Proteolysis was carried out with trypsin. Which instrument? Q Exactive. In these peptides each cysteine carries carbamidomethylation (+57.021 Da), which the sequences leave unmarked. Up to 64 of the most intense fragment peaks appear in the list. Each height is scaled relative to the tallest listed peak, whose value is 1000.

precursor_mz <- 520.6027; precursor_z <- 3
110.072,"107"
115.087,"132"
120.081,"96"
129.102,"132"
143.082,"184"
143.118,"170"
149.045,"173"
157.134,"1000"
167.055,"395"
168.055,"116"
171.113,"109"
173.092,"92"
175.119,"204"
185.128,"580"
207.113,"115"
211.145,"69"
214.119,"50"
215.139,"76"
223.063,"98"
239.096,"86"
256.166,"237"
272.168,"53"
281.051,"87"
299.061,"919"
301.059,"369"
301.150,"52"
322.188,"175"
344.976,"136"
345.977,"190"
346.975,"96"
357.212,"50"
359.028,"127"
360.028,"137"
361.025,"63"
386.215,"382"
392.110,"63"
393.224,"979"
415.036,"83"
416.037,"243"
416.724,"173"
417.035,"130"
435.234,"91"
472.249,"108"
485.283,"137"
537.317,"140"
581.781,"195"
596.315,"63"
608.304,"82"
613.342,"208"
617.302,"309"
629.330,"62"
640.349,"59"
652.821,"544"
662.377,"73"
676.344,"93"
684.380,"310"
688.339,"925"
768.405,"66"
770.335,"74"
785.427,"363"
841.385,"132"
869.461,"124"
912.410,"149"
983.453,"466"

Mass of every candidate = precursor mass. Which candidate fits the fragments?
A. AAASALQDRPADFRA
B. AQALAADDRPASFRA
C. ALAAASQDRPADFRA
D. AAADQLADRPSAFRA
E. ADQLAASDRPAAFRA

C = ALAAASQDRPADFRA.

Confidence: almost certain, 99%
Peak assignments: 157.13 [a2], 393.22 [y3], 688.34 [y13++], 185.13 [b2], 652.82 [y12++], 617.30 [y11++], 256.17 [b3], 581.78 [y10++], 416.72 [y7++], 120.08 [Imm-F], 676.34 [y6], 301.15 [AAAS internal], 214.12 [AAA internal]
Likely also present: AALTAQVPGGR/2 at m/z 520.80, with 143.08 [b2], 175.12 [y1], 357.21 [b4], 386.22 [y4], 485.28 [y5], 613.34 [y6], 684.38 [y7], 785.43 [y8]